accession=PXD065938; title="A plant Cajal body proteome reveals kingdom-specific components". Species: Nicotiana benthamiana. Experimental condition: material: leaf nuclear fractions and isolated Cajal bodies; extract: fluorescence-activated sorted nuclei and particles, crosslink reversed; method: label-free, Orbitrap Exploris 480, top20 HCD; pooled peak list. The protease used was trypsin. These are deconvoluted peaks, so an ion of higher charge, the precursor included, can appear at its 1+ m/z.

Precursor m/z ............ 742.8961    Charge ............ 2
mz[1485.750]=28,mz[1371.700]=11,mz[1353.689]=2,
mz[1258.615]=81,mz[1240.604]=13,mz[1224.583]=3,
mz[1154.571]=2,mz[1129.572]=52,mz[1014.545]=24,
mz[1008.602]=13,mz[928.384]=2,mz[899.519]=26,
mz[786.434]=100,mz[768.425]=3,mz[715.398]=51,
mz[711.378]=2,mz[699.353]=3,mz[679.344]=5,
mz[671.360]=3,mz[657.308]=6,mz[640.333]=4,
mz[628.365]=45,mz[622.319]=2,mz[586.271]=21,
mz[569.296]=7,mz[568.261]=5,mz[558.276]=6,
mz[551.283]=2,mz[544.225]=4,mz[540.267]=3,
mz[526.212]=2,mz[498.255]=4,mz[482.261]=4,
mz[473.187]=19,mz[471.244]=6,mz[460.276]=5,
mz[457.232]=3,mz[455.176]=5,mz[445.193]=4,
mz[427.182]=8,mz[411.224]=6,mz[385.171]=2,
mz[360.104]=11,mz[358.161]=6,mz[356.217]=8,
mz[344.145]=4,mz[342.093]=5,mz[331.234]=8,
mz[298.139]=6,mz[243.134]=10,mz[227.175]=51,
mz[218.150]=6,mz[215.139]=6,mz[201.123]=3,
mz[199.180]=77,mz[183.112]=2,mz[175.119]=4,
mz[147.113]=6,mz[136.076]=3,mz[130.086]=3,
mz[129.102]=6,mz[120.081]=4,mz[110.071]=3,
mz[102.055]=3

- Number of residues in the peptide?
  Residues: 14.

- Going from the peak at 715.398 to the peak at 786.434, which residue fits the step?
  The residue matching the gap of 71.036 is alanine (A), residue mass 71.037.

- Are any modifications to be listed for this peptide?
  No, nothing to report.

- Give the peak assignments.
  y1: 147.11
y2: 218.15
y3: 331.23
y4: 460.28
y6: 628.37
y7: 715.40
y8: 786.43
y9: 899.52
y10: 1014.55
y11: 1129.57
y12: 1258.62
y13: 1371.70
b2: 227.18
b3: 356.22
b4: 471.24
b5: 586.27
b6: 699.35
y1-H2O: 129.10
y1-NH3: 130.09
y2-NH3: 201.12
y8-H2O: 768.43
y12-H2O: 1240.60
y13-H2O: 1353.69
b5-H2O: 568.26
a2: 199.18
a5: 558.28
a6: 671.36
LE-CO internal: 215.14
LE internal: 243.13
PAE internal: 298.14
EDD-H2O internal: 342.09
DDI internal: 344.15
LED internal: 358.16
EDD internal: 360.10
SPAE internal: 385.17
PAEL internal: 411.22
LEDD internal: 473.19
PAELA internal: 482.26
immonium E: 102.06

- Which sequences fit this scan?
  1. ILEDDIASPAELAK: 0.99